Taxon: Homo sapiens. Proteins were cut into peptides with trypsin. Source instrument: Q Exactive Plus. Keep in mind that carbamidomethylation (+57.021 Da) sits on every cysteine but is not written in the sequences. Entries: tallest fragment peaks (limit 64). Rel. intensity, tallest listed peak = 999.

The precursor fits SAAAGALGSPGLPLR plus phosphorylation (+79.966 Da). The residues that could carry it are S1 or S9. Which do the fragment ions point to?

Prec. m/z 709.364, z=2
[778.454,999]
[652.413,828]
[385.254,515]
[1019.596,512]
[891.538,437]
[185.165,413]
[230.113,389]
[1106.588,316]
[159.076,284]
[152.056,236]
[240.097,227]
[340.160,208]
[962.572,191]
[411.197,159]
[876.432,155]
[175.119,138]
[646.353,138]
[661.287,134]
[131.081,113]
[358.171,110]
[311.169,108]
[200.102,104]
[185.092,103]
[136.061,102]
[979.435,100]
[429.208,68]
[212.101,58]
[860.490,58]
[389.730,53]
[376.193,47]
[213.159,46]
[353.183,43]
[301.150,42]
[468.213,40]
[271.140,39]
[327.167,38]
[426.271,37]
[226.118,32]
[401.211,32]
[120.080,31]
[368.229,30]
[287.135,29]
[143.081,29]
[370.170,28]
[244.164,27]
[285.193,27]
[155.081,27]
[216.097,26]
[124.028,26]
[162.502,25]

It is S9, and not S1, that fits b(2) at 159.076, b(3) at 230.113 and y(8) at 876.432. The location is S9: SAAAGALGS[+79.9663]PGLPLR.

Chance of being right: 99%
Interpreted peaks: 131.081 [a(2)] | 143.081 [int AA] | 155.081 [int PG] | 159.076 [b(2)] | 175.119 [y(1)] | 200.102 [int AAG] | 212.101 [b(3)-H2O] | 230.113 [b(3)] | 271.140 [int AAAG] | 301.150 [b(4)] | 340.160 [b(5)-H2O] | 358.171 [b(5)] | 368.229 [y(3)-NH3] | 385.254 [y(3)] | 389.730 [y(8)-H3PO4++] | 401.211 [a(6)] | 411.197 [b(6)-H2O] | 429.208 [b(6)] | 652.413 [y(6)] | 778.454 [y(8)-H3PO4] | 876.432 [y(8)] | 891.538 [y(9)-H3PO4] | 962.572 [y(10)-H3PO4] | 1019.596 [y(11)-H3PO4]